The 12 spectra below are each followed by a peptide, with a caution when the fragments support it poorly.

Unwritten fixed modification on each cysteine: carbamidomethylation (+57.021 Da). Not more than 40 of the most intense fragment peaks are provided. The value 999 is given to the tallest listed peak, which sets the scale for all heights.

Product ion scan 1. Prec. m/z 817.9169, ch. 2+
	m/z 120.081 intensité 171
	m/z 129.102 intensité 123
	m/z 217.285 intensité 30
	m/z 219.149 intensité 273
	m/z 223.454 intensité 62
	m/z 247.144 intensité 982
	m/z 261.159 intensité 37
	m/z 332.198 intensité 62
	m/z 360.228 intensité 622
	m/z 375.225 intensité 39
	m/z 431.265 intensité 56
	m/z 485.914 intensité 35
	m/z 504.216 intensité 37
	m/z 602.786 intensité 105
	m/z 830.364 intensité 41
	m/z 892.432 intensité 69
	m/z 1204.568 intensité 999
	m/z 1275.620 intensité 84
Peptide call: VFLAPNTSDSEVVEK
Reliability: highly likely
Mods: none
Calculated monoisotopic mass: 1633.8199 Da
Share of listed intensity explained: 95%
Protein match: Uncharacterized protein (NVIE_002800, A0A060HLM1)
What each peak is: y11 (1204.568) | b2 (247.144) | b3 (360.228) | a2 (219.149) | immonium F (120.081) | y1-H2O (129.102) | y11++ (602.786) | y12 (1275.620) | y8 (892.432) | internal FLA (332.198) | b4 (431.265) | y3 (375.225) | internal FL (261.159)

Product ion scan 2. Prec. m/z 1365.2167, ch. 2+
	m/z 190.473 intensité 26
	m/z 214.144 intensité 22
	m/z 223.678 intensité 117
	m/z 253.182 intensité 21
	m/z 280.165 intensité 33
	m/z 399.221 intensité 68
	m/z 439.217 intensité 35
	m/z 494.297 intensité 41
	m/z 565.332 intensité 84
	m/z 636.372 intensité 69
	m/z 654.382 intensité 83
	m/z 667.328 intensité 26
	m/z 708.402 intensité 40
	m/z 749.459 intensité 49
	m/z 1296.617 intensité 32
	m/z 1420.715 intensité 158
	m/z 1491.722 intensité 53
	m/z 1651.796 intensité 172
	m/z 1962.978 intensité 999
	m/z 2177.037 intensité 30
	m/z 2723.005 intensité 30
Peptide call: AIAPSLTLPTICAPICNAVVEVYEK
Reliability: highly likely
Mods: only the fixed ones
Calculated monoisotopic mass: 2728.4180 Da
Share of listed intensity explained: 78%
Protein match: Uncharacterized protein (NVIE_026590, A0A060HNA2)
What each peak is: y17 (1962.978) | y14 (1651.796) | y12 (1420.715) | b7 (654.382) | b7-H2O (636.372) | internal PSLT (399.221) | y13 (1491.722) | b8-H2O (749.459) | y3 (439.217) | y5 (667.328)

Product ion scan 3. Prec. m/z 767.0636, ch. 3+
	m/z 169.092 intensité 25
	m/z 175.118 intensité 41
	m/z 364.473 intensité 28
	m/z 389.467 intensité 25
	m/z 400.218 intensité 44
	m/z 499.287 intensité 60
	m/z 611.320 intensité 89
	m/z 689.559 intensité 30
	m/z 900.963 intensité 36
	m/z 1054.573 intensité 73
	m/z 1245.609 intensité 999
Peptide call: VGDKVIVEVDPREHDTTPHR
Reliability: highly likely
Mods: none
Calculated monoisotopic mass: 2298.1717 Da
Share of listed intensity explained: 93%
Protein match: Large ribosomal subunit protein eL21 (rpl21e, A0A060HKS5)
What each peak is: y10 (1245.609) | y5 (611.320) | b10 (1054.573) | b5 (499.287) | b4 (400.218) | y1 (175.118) | y15++ (900.963)

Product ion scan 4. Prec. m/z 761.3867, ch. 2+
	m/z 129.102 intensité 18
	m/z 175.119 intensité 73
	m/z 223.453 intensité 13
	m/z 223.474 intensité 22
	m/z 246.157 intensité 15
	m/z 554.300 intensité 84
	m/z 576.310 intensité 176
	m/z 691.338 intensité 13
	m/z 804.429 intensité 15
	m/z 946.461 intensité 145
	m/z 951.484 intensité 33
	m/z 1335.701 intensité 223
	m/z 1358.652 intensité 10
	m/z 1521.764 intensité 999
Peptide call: ADLDRFIDATQTR
Reliability: almost certain
Mods: none
Calculated monoisotopic mass: 1520.7583 Da
Share of listed intensity explained: 96%
Protein match: Argininosuccinate synthase (argG, A0A060HL48)
What each peak is: p (1521.764) | y11 (1335.701) | y5 (576.310) | b8 (946.461) | y9++ (554.300) | y1 (175.119) | y8 (951.484) | y7 (804.429) | y6 (691.338)

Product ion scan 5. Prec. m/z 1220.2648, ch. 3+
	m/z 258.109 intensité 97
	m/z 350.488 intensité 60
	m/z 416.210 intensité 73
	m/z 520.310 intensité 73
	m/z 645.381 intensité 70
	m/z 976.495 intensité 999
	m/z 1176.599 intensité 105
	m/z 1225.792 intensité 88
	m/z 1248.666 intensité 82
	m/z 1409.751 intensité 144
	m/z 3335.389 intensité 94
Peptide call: ATSGVVANLAIYAAFSSPGDWMMAASIPSGGHISHGK
Reliability: about even
What each peak is: y10 (976.495) | y12 (1176.599) | b5 (416.210)

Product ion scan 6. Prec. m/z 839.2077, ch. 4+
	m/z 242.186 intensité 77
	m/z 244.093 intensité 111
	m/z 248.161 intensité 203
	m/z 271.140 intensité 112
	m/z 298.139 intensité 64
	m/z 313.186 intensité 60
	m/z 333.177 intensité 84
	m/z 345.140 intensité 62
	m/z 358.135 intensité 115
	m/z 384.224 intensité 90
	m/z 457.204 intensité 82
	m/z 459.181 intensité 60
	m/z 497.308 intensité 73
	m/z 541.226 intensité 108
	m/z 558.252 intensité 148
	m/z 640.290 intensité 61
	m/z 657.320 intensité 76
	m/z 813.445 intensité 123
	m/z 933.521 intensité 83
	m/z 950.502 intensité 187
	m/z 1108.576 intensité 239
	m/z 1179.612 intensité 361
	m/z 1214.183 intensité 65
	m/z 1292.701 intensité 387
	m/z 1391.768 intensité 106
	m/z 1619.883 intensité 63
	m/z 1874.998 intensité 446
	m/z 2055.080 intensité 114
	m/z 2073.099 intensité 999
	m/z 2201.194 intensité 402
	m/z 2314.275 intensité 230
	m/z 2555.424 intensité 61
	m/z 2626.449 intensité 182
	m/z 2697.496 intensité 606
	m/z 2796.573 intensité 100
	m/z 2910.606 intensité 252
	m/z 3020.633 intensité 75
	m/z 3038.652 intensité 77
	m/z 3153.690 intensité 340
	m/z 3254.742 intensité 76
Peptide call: VTDQNVAAQILKPTPTGDLVIASAHSHELVTK
Reliability: almost certain
Mods: none
Calculated monoisotopic mass: 3352.7991 Da
Share of listed intensity explained: 97%
Protein match: Large ribosomal subunit protein uL18 (rpl18p, A0A060HR24)
What each peak is: y20 (2073.099) | y26 (2697.496) | y18 (1874.998) | y21 (2201.194) | y12 (1292.701) | y11 (1179.612) | y30 (3153.690) | y28 (2910.606) | y10 (1108.576) | y22 (2314.275) | y2 (248.161) | y8 (950.502) | y25 (2626.449) | b5 (558.252) | y7 (813.445) | internal DQN (358.135) | y20-H2O (2055.080) | internal AAQ (271.140) | internal DQ (244.093) | b5-NH3 (541.226) | y13 (1391.768) | y27 (2796.573) | internal AAQI (384.224) | internal DQNV (457.204) | y29 (3038.652) | internal LK (242.186) | y31 (3254.742) | b6 (657.320) | y29-H2O (3020.633) | y23++ (1214.183) | b3-H2O (298.139) | y15 (1619.883) | internal TDQ (345.140) | y24 (2555.424) | b6-NH3 (640.290) | internal AQI (313.186) | internal TDQN (459.181)

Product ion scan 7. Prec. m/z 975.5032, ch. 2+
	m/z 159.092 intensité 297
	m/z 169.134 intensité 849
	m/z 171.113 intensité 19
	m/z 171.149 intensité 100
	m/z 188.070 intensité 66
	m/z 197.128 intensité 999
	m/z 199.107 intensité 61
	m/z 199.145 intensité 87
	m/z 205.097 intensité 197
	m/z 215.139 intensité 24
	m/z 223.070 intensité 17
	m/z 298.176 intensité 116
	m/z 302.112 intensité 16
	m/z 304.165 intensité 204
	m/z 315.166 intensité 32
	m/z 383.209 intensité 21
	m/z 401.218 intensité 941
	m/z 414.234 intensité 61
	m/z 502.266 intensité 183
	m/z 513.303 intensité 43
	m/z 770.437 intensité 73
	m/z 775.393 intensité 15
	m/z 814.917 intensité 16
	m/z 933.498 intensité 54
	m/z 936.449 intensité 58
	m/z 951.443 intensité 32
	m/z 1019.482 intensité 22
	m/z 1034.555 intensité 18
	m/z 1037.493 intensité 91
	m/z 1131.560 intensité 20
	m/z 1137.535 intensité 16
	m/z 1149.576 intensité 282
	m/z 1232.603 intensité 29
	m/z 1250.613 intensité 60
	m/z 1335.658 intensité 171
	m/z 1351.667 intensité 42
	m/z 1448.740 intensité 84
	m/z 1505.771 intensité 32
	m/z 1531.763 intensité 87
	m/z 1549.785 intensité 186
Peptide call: VVTGGVKEYTDWLTPVW
Reliability: almost certain
Mods: none
Calculated monoisotopic mass: 1948.9935 Da
Share of listed intensity explained: 90%
Protein match: Branched-chain-amino-acid aminotransferase (ilvE1, A0A060HE93)
What each peak is: internal PV (197.128) | y3 (401.218) | internal PV-CO (169.134) | immonium W (159.092) | b11 (1149.576) | y2 (304.165) | y1 (205.097) | b14 (1549.785) | y4 (502.266) | b12 (1335.658) | internal TPV (298.176) | a2 (171.149) | b2 (199.145) | b13 (1448.740) | b8 (770.437) | internal TP (199.107) | b5 (414.234) | b9 (933.498) | b6 (513.303) | internal VTGG (315.166) | internal LT (215.139) | y3-H2O (383.209) | b11-H2O (1131.560) | internal TP-CO (171.113) | b10 (1034.555) | b15-H2O++ (814.917) | internal DW (302.112) | b14++ (775.393)

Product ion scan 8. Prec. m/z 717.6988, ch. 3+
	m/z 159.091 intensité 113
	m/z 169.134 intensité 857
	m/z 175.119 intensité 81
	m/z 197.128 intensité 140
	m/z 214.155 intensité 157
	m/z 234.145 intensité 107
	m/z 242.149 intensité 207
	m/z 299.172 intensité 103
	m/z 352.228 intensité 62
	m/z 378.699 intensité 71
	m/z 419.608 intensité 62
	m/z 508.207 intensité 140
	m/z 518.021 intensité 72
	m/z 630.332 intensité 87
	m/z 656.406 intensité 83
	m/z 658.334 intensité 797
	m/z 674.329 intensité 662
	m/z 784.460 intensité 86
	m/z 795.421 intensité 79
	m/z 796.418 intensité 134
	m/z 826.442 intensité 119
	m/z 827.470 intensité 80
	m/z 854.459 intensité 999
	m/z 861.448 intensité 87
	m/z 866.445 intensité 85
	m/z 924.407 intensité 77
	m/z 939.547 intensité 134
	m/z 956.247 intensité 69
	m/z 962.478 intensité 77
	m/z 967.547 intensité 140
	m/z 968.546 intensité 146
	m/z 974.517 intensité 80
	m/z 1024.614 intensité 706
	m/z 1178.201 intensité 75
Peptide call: RIAEGMPVLGTCAGMIM(+15.99)LSK
Reliability: about even
Could also be: RIAEGMPVLGTCAGM(+15.99)IMLSK (about even)
Protein match: Pyridoxal 5'-phosphate synthase subunit PdxT (pdxT, A0A060HQ20)
What each peak is (first sequence): b8 (854.459) | b6 (658.334) | b9 M+1 (968.546) | b9 (967.547) | a9 (939.547) | y2 (234.145) | y8 (866.445) | y7 (795.421) | y9-CH4SO (962.478)

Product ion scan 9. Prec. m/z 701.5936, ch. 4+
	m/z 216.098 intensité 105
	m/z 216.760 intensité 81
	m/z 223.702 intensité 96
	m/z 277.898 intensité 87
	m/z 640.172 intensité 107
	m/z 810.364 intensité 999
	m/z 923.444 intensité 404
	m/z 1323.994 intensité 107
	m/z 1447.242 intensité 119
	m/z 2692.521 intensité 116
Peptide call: LQDMEYDKYAPLVSQVIGAYDDAAK
Reliability: about even
What each peak is: y8 (810.364) | y9 (923.444) | internal SQ (216.098)

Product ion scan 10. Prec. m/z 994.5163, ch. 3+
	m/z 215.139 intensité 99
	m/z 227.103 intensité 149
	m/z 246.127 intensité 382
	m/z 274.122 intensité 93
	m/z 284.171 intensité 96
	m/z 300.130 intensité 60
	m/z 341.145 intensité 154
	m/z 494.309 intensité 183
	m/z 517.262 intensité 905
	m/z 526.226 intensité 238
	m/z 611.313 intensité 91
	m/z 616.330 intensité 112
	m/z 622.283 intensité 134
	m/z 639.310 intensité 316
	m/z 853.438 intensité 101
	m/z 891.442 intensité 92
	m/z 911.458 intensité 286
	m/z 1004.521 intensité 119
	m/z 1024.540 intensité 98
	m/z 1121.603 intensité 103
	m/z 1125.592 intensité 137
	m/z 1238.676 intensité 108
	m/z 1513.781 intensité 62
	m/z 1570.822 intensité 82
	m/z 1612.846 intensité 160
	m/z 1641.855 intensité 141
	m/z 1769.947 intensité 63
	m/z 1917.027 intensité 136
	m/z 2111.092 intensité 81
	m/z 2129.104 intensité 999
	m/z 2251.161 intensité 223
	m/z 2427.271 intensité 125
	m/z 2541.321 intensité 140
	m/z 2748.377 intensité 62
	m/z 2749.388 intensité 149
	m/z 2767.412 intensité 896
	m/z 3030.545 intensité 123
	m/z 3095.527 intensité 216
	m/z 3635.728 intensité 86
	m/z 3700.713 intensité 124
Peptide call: ITPENGQIPDFKAGQFLTIGTHVPSEGK
Reliability: almost certain
Mods: none
Calculated monoisotopic mass: 2980.5294 Da
Share of listed intensity explained: 72%
Protein match: Putative FAD/NAD(P)-binding oxidoreductase (NVIE_007970, A0A060HP89)
What each peak is: y20 (2129.104) | y5 (517.262) | y26 (2767.412) | internal PENGQI (639.310) | y9 (911.458) | internal PENGQ (526.226) | internal PEN (341.145) | y26-H2O (2749.388) | internal PE (227.103) | y16 (1641.855) | y24 (2541.321) | y11 (1125.592) | y18 (1917.027) | y23 (2427.271) | y6 (616.330) | y12 (1238.676) | y21++ (1121.603) | b8 (853.438) | b2 (215.139) | y10 (1024.540) | y15 (1570.822) | b20-NH3 (2111.092) | y17 (1769.947) | internal NGQ (300.130)

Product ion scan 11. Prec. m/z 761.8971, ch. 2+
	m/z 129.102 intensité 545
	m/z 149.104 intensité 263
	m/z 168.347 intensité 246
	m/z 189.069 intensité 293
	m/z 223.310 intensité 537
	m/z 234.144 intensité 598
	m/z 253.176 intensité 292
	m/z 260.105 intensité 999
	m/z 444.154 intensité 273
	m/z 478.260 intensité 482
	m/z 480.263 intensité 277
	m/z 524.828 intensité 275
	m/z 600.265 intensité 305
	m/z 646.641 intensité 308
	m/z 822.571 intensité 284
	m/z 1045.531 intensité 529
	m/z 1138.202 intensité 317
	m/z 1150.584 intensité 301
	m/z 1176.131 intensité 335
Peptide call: MGALDCLRKPFSK
Reliability: highly likely
Mods: only the fixed ones
Calculated monoisotopic mass: 1521.7796 Da
Share of listed intensity explained: 50%
Protein match: Putative Polar-differentiation response regulator divK (NVIE_021320, A0A060HIL5)
What each peak is: b3 (260.105) | y2 (234.144) | y1-H2O (129.102) | b9 (1045.531) | y4 (478.260) | y9 (1150.584) | b2 (189.069)

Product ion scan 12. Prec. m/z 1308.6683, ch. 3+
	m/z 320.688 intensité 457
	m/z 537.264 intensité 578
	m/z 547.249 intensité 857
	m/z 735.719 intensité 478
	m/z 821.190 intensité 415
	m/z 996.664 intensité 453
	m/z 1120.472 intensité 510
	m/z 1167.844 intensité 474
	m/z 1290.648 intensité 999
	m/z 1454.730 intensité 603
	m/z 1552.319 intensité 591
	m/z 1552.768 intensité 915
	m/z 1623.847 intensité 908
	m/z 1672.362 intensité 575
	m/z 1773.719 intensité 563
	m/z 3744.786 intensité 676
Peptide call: YGSTGVQEAINIACFNLLHLVAVYPVEDEFKLADK
Reliability: about even
What each peak is: y11 (1290.648) | y13 (1552.768) | y14 (1623.847) | b6-H2O (547.249)

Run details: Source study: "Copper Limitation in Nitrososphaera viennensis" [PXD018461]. Source species: Nitrososphaera viennensis EN76. The protease here was trypsin. Data were collected on Q Exactive Plus. Fragment peaks have been charge-reduced to 1+ wherever their charge could be determined.